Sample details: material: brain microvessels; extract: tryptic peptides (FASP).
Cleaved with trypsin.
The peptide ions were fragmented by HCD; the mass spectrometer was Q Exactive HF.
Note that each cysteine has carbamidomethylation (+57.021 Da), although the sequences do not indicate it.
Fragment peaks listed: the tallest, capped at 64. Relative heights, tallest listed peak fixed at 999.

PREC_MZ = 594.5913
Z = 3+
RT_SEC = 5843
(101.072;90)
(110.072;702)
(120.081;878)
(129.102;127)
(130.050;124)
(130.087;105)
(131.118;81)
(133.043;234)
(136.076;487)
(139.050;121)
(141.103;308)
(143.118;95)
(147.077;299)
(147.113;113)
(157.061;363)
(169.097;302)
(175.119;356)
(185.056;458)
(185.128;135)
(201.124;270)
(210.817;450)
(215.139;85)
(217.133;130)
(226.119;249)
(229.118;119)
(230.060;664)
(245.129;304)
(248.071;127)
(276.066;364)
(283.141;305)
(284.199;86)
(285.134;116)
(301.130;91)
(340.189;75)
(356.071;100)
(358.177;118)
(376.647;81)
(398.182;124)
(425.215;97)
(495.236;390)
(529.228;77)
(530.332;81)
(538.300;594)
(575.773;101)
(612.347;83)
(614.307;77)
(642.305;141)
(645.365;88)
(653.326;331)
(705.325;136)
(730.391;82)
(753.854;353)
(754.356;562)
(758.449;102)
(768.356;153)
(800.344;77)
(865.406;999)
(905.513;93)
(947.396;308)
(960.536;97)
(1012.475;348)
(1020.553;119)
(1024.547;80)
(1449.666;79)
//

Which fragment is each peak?
865.41  y7
120.08  F immonium
110.07  H immonium
538.30  y4
754.36  y12^2+ iso1
136.08  Y immonium
495.24  PPYH internal
276.07  b2
175.12  y1
753.85  y12^2+
1012.48  y8
653.33  y5
245.13  FP internal
201.12  LS internal
133.04  a1
768.36  y6
642.31  PPYHF internal
705.33  y11^2+
217.13  FP-CO internal
248.07  a2
398.18  PYH internal
229.12  DL internal
358.18  PPY internal
285.13  HF internal
425.22  y3
301.13  YH internal
376.65  b6-H2O^2+

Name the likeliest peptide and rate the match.
1) CDPPYHFPDDLSYR - 99%

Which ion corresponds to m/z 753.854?
m/z 753.854 is identified as y12^2+, representing the last 12 residues (PPYHFPDDLSYR), charge 2+.

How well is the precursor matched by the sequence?
Calc. m/z 594.5911, error +0.3 ppm.